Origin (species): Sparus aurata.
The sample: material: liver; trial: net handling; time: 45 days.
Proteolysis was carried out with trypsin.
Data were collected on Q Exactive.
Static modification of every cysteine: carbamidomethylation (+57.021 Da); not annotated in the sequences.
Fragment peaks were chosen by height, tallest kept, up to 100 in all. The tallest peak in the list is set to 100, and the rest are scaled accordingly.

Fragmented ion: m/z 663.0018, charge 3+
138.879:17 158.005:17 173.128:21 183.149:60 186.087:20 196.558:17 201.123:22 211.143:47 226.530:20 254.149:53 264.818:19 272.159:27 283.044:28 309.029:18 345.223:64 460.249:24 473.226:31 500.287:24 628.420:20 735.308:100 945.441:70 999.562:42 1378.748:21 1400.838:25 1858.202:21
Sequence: ASLVGQLNGTTPICDDIGR
Probability correct: 90%
Mods: only the fixed ones
Theoretical neutral mass: 1985.9840 Da
Mass error: -0.2 ppm
Intensity explained: 65%
Bonds covered: 5 of 18
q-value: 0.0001
Protein match: Mitochondrial-processing peptidase subunit beta (UQCRC1, A0A671VLZ9)
Residues: 467-485
Species: Sparus aurata
Observed mass: 1985.984 Da
Residues the ladder does not order: A1-L3, V4-T11, P12-I13, C14-D15, I17-R19
Interpreted peaks:
173.128,SL-CO internal
183.149,PI-CO internal
186.087,GQ internal
201.123,SL internal
211.143,PI internal
254.149,b3-H2O
272.159,b3
345.223,y3
460.249,y4
473.226,y8++
735.308,y6
945.441,y8